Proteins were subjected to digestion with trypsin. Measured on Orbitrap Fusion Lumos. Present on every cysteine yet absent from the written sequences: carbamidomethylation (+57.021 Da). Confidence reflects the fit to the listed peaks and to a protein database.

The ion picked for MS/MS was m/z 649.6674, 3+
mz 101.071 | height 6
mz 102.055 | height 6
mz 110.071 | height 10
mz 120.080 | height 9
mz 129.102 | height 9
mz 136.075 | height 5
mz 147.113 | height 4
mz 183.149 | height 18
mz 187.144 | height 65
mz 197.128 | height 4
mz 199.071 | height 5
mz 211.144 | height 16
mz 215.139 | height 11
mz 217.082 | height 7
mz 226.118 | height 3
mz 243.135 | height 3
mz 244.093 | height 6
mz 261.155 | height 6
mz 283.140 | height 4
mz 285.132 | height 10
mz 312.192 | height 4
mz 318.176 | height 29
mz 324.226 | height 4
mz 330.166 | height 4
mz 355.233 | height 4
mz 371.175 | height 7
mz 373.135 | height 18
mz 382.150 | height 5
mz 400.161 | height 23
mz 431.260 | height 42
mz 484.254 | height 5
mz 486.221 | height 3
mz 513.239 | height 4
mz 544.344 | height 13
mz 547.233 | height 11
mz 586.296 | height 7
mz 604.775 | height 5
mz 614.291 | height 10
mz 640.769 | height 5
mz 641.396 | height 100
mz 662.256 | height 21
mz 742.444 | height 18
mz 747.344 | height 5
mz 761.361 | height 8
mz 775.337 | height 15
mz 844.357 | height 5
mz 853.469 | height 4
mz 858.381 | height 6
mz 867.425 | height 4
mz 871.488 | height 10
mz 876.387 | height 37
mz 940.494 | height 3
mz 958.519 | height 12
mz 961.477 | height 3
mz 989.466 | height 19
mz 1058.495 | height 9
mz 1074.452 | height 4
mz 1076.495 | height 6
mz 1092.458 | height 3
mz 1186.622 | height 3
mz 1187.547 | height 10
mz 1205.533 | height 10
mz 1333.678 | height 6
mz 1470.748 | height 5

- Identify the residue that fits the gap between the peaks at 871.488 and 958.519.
  The spacing of 87.031 matches serine (S), whose residue mass is 87.032.

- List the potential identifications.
  TLDFHFDISETPIIGNK (prob. 99%)

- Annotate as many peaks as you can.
  147.11 y1; 261.16 y2; 318.18 y3; 431.26 y4; 544.34 y5; 641.40 y6; 742.44 y7; 871.49 y8; 958.52 y9; 1186.62 y11; 1470.75 y13; 215.14 b2; 330.17 b3; 614.29 b5; 761.36 b6; 876.39 b7; 989.47 b8; 1076.50 b9; 1205.53 b10; 129.10 y1-H2O; 853.47 y8-H2O; 197.13 b2-H2O; 858.38 b7-H2O; 1058.50 b9-H2O; 1187.55 b10-H2O; 187.14 a2; 586.30 a5; 961.48 a8; 183.15 int(PI-CO); 199.07 int(SE-H2O); 211.14 int(PI); 217.08 int(SE); 285.13 int(FH); 312.19 int(TPI); 324.23 int(PII); 400.16 int(DFH); 547.23 int(DFHF); 102.06 immonium E; 110.07 immonium H; 120.08 immonium F

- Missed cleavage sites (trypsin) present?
  Missed cleavages: none.

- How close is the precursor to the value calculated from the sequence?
  Computed m/z 649.6668, giving +0.9 ppm error.

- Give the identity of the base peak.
  m/z 641.396 is identified as y6, representing the last 6 residues (PIIGNK), charge 1+.

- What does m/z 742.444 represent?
  m/z 742.444 represents y7, namely the last 7 residues (TPIIGNK), charge 1+.